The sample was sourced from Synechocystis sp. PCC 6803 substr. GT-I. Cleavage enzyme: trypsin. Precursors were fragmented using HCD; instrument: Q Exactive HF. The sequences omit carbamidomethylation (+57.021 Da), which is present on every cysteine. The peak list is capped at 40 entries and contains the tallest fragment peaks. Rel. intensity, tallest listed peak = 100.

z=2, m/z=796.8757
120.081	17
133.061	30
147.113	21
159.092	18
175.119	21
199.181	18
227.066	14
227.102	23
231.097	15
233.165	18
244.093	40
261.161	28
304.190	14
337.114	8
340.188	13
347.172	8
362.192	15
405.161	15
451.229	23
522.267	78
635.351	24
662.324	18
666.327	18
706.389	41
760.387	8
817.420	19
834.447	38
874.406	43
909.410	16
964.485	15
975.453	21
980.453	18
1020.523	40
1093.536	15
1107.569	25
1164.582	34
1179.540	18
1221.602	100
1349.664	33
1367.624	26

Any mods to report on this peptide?
No, there is none to report.

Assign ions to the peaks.
* 175.12 = y1 +R
* 451.23 = y3 +FE
* 522.27 = y4 +A
* 635.35 = y5 +I
* 706.39 = y6 +A
* 834.45 = y7 +Q
* 1020.52 = y8 +W
* 1107.57 = y9 +S
* 1164.58 = y10 +G
* 1221.60 = y11 +G
* 1349.66 = y12 +Q
* 244.09 = b2 +DQ
* 817.42 = y7-NH3
* 666.33 = y12-H2O++
* 227.07 = b2-NH3
* 120.08 = imm(F)
* 159.09 = imm(W)

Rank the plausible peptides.
DQQGGSWQAIAFER
ID confidence: 99%

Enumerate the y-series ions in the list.
y1, y3, y4, y5, y6, y7, y8, y9, y10, y11 and y12.

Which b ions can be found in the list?
b2.